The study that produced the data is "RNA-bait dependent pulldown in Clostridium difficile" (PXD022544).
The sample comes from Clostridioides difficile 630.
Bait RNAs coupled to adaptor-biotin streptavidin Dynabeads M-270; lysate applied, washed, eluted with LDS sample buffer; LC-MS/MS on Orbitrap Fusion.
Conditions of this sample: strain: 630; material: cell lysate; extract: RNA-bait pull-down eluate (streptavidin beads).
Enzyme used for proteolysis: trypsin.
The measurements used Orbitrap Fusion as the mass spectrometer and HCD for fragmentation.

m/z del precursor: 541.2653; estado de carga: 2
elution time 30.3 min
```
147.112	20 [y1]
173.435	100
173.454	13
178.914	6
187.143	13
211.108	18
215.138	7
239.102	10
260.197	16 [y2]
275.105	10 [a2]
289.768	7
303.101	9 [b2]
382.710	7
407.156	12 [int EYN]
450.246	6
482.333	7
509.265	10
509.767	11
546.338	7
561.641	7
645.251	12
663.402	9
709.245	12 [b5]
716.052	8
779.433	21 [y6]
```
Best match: (ac)-MEYNELLK
Posterior probability: 0.99
Modifications: acetylation on the N-terminus
Chemical formula: C48H76N10O16S
Monoisotopic mass: 1080.5161 Da
Mass error: -0.1 ppm
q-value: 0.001
Source protein: L-lactate oxidase (CD630_12630, Q18BC8)
Measured neutral mass: 1080.516 Da
Order not shown by the fragments: M1-E2, Y3-E5